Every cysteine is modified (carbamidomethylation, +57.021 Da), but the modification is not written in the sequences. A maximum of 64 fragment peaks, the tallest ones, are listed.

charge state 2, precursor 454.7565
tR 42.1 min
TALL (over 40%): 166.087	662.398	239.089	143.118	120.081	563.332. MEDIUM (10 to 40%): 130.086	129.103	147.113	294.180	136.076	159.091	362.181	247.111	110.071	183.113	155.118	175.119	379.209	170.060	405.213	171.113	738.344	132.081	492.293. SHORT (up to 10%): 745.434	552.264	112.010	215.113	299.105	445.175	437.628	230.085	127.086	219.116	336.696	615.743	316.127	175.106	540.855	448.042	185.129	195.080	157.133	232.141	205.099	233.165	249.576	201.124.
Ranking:
* VM(+15.99)VAIFGR 0.99
PTMs: oxidation on M2
Calculated mass: 907.4950 Da
Mass error: +3.8 ppm
Explained intensity: 34%
Peak assignments: 662.398 [y6] | 120.081 [immonium F] | 563.332 [y5] | 362.181 [y3-NH3] | 247.111 [b2] | 183.113 [b2-CH4SO] | 175.119 [y1] | 379.209 [y3] | 492.293 [y4] | 745.434 [y7-CH4SO] | 215.113 [y2-NH3] | 219.116 [a2] | 232.141 [y2]

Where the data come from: Experimental condition: organism: Treponema pedis; material: cell pellet. Cleaved with trypsin. Which instrument? Q Exactive.